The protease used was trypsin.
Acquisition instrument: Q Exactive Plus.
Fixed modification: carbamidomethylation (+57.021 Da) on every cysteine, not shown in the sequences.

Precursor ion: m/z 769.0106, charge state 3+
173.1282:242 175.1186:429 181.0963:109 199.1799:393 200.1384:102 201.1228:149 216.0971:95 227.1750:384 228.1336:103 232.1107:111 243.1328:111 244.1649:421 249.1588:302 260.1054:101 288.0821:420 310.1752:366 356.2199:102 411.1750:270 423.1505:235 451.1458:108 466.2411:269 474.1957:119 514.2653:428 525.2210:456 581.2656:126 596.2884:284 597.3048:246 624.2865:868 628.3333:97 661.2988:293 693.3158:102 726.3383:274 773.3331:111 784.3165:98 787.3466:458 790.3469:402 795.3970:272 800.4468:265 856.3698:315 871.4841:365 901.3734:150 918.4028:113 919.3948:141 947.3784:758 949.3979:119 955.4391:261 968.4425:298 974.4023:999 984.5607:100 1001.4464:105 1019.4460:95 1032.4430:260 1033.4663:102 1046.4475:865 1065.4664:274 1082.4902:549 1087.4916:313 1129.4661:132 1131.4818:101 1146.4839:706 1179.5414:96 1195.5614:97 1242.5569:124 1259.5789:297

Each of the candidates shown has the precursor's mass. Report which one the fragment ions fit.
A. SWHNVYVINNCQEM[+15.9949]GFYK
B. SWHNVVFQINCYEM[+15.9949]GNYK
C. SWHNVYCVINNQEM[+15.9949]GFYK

The answer is C.

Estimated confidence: 99%
Peak annotations: [(200.1384, "internal IN-CO"), (228.1336, "internal IN"), (232.1107, "internal CV-CO"), (260.1054, "internal CV"), (310.1752, "y2"), (411.1750, "b3"), (474.1957, "b7++"), (514.2653, "y4"), (525.2210, "b4"), (596.2884, "a5"), (597.3048, "y5-CH4SO"), (624.2865, "b5"), (661.2988, "y5"), (726.3383, "y6-CH4SO"), (787.3466, "b6"), (790.3469, "y6"), (901.3734, "y7-NH3"), (918.4028, "y7"), (947.3784, "b7"), (968.4425, "y8-CH4SO"), (1032.4430, "y8"), (1046.4475, "b8"), (1082.4902, "y9-CH4SO"), (1129.4661, "y9-NH3"), (1146.4839, "y9"), (1242.5569, "y10-NH3"), (1259.5789, "y10")]